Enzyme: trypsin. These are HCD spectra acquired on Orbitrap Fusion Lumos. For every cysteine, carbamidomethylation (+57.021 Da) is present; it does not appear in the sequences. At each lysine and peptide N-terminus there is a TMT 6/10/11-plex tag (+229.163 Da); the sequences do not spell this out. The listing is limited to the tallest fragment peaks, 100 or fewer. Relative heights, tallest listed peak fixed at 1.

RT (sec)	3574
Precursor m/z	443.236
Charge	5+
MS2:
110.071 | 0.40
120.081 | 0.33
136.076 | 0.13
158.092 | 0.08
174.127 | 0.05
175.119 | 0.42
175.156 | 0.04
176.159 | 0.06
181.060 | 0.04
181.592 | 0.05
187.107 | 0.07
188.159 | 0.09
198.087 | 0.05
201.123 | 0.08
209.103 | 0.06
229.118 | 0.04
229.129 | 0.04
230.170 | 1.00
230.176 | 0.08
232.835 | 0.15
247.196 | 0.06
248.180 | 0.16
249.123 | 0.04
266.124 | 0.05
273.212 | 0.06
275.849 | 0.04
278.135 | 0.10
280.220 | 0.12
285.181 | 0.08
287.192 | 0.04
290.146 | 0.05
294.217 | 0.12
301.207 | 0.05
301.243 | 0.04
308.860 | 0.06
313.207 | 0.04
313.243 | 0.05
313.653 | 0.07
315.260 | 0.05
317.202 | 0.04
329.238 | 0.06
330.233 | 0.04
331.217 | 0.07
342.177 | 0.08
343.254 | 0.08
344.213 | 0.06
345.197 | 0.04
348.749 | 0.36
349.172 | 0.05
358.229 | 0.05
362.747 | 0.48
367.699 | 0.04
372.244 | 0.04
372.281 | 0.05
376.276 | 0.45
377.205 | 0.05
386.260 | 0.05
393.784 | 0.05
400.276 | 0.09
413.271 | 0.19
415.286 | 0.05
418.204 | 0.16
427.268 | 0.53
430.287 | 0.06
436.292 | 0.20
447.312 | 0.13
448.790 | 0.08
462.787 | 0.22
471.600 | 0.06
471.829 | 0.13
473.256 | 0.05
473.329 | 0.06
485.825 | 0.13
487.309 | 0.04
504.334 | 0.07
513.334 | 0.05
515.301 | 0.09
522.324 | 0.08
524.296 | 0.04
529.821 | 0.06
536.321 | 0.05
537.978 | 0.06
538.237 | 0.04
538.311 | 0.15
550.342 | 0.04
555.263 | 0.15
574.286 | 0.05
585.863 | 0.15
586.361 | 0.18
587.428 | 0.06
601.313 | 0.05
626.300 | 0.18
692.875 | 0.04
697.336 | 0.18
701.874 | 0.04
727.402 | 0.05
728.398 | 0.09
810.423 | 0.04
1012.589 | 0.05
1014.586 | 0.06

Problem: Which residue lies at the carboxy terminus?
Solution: R, that is, arginine.

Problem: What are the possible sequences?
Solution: KHEAFESDLAAHQDR
Certainty: 0.99

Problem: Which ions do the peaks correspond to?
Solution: 230.170 -> cleaved tag; 427.268 -> b3++; 362.747 -> b2++; 175.119 -> y1; 110.071 -> Imm-H; 120.081 -> Imm-F; 462.787 -> b4++; 697.336 -> y6; 626.300 -> y5; 418.204 -> y3; 555.263 -> y4; 294.217 -> b1++; 278.135 -> y4++; 158.092 -> y1-NH3; 285.181 -> b3+++; 313.653 -> y5++; 308.860 -> b4+++; 587.428 -> b1; 536.321 -> b5++; 349.172 -> y6++; 290.146 -> y2; 701.874 -> b8++; 538.237 -> y4-NH3; 810.423 -> y7

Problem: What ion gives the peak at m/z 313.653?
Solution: The ion observed at m/z 313.653 is y5++. It represents the last 5 residues (AHQDR), charge 2+.

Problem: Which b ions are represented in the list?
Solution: b1, b2, b3, b4, b5 and b8.